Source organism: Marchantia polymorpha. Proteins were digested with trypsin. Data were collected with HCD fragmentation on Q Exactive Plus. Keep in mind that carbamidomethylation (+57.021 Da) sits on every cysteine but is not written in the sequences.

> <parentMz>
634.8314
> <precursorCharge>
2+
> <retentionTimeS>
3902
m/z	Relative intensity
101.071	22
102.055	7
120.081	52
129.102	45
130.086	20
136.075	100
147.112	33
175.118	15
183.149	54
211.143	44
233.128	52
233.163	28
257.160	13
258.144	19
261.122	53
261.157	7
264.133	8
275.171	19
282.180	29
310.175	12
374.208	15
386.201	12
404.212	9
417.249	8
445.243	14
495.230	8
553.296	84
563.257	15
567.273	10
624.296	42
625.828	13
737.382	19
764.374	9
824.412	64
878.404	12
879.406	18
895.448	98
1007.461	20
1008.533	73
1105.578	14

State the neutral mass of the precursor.
Mass (neutral) 1267.648 Da, computed as (m/z − 1.00728) × 2.

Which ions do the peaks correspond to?
y1 at 147.112; y2 at 275.171; y3 at 404.212; y4 at 567.273; y5 at 624.296; y6 at 737.382; y7 at 824.412; y8 at 895.448; y9 at 1008.533; y10 at 1105.578; y10++ at 553.296; b2 at 261.122; b3 at 374.208; b4 at 445.243; y1-H2O at 129.102; y1-NH3 at 130.086; y2-H2O at 257.160; y2-NH3 at 258.144; y3-H2O at 386.201; a2 at 233.128; a4 at 417.249; prec-H2O++ at 625.828; int. PL-CO at 183.149; int. PL at 211.143; int. PLA at 282.180; imm. Q at 101.071; imm. E at 102.055; imm. Y at 136.075

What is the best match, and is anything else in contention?
YPLASLGYEQK
Certainty: very high
Other candidates: none close

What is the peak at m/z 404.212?
The peak at m/z 404.212 comes from y3, that is, the last 3 residues (EQK), charge 1+.

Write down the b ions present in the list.
b2, b3 and b4.